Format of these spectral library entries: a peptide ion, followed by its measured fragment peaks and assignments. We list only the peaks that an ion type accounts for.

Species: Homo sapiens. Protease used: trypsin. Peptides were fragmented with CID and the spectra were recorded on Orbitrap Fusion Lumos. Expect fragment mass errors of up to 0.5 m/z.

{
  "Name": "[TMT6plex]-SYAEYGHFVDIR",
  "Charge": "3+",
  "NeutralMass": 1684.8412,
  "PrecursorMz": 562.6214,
  "peakList": [[175.1,4,"y_1"],[288.2,100,"y_2"],[502.3,5,"y_4"],[519.6,32,"b_7^2"],[551.1,12,"b_3"],[649.3,11,"y_5"],[680.4,12,"b_4"],[900.4,8,"b_6"]]
}
Probability correct: 0.99

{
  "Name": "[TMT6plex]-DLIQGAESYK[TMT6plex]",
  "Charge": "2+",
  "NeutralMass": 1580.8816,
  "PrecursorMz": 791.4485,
  "peakList": [[345.2,47,"b_1"],[359.2,14,"y_1-NH3"],[376.3,38,"y_1"],[430.3,20,"a_2"],[458.2,62,"b_2"],[539.4,16,"y_2"],[543.4,16,"a_3"],[571.3,89,"b_3"],[626.4,54,"y_3"],[699.4,79,"b_4"],[755.4,48,"y_4"],[756.4,50,"b_5"],[757.6,23,"b_5 isotope"],[782.7,91,"precursor-H2O^2"],[826.6,26,"y_5"],[827.5,20,"b_6"],[883.4,100,"y_6"],[884.4,13,"y_6 isotope"],[956.5,55,"b_7"],[993.6,22,"y_7-H2O"],[994.5,47,"y_7-NH3"],[1011.5,72,"y_7"],[1012.3,16,"y_7 isotope"],[1124.6,36,"y_8"],[1188.6,17,"b_9-H2O"],[1237.7,29,"y_9"]]
}
Probability correct: 0.99